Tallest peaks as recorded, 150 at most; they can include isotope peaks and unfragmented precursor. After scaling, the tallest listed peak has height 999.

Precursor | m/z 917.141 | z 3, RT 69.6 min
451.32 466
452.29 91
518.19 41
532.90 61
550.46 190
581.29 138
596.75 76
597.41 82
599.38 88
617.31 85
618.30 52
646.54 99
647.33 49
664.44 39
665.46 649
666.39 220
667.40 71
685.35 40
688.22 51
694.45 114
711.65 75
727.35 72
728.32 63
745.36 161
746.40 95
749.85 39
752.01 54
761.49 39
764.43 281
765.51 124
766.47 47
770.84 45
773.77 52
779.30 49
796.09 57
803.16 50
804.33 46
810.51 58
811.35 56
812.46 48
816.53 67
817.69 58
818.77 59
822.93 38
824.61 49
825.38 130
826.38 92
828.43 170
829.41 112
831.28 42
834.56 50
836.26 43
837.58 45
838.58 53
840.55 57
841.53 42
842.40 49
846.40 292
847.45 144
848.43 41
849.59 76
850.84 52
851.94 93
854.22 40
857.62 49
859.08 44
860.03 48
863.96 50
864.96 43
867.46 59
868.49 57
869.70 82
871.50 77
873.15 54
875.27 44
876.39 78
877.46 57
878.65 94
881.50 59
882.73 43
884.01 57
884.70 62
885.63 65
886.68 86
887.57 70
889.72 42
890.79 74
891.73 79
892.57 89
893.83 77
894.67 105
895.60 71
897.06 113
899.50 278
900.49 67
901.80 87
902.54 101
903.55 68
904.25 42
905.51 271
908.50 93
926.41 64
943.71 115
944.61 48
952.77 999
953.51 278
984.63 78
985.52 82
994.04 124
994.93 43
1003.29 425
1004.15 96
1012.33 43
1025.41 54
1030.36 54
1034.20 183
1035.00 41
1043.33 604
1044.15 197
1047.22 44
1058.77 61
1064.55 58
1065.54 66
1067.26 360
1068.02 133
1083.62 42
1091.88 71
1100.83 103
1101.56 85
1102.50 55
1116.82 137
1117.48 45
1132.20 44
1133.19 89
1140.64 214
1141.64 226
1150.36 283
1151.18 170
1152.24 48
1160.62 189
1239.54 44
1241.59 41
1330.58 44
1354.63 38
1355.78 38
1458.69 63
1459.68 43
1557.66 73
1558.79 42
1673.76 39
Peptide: TTDLSVQTPSADLEVQDGQVDVK(tmtpro)
Confidence: 0.99
Modifications: a TMTpro tag on K23 | Formula: C110[13C]7H194N28[15N]2O45 | Taxon: Homo sapiens | Precursor neutral mass: 2748.401 Da | Residues whose order the peaks leave open: T1-S5, P9-A11, D12-E14, V15-Q16, D17-G18
Peak identities:
m/z 451.32: y1
m/z 550.46: y2
m/z 665.46: y3
m/z 764.43: y4
m/z 892.57: y5
m/z 1064.55: y7
m/z 646.54: y9^2
m/z 825.38: y12^2
m/z 952.77: y15^2
m/z 1003.29: y16^2
m/z 1067.26: y17^2
m/z 1116.82: y18^2
m/z 518.19: b5
m/z 617.31: b6
m/z 745.36: b7
m/z 846.40: b8
m/z 1101.56: b11
m/z 1458.69: b14
m/z 1043.33: b20^2
m/z 1100.83: b21^2
m/z 1150.36: b22^2
m/z 599.38: b6-H2O
m/z 727.35: b7-H2O
m/z 828.43: b8-H2O
m/z 926.41: b9-NH3
m/z 1034.20: b20-H2O^2
m/z 452.29: y1+i
m/z 666.39: y3+i
m/z 746.40: b7+i
m/z 765.51: y4+i
m/z 847.45: b8+i
m/z 1102.50: b11+i
m/z 1459.68: b14+i

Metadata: Source organism: Homo sapiens. The study used BioID proximity labelling to identify proteins near the receptor tyrosine kinase ALK in neuroblastoma cells. Cells expressing inducible ALK-BirA* fusions were stimulated with ALKAL ligands with or without the ALK inhibitor lorlatinib. Biotinylated proteins were pulled down and quantified by TMT multiplexing. Sample conditions: strain: neuroblastoma cell line expressing inducible ALK-BirA*; material: cells; extract: streptavidin pull-down of biotinylated proteins. Proteins were subjected to digestion with trypsin. Fragmentation by CID; spectra measured on Orbitrap Fusion Lumos. Fragments were measured at unit resolution, so match them within 0.5 m/z.